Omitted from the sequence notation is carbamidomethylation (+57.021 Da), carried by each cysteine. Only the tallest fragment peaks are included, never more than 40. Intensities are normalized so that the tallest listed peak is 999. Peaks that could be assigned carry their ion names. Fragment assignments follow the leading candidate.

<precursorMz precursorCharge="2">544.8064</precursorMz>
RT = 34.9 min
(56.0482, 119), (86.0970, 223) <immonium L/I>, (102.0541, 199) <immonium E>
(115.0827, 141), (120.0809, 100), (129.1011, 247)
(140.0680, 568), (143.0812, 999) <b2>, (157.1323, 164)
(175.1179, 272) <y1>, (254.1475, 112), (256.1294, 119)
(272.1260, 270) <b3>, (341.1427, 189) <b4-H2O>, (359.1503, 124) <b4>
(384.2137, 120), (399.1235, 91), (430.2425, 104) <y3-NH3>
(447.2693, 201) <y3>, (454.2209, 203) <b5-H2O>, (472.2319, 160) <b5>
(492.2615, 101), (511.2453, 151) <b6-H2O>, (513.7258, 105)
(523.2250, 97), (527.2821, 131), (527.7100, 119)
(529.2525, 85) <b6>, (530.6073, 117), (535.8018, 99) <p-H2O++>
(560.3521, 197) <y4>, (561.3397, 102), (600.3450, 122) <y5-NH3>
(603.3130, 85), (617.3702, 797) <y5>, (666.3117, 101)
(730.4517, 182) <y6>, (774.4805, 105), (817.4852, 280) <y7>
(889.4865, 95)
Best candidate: AAESLGIK(carb)TR - fairly confident, 90%
PTMs: carbamylation on K8; Chemical formula: C45H81N15O16; Monoisotopic mass: 1087.5986 Da; Backbone bonds with an ion: 7 of 9; Protein match: 1,2-phenylacetyl-CoA epoxidase subunit A (paaA, I3RB89); Position in protein: 80-89; Species: Haloferax mediterranei; Stretches of unproven order: K8-T9

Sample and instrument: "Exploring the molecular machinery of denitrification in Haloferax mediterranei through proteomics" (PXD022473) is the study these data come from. Sample: Haloferax mediterranei ATCC 33500. For digestion, trypsin was used. Frag. method: CID.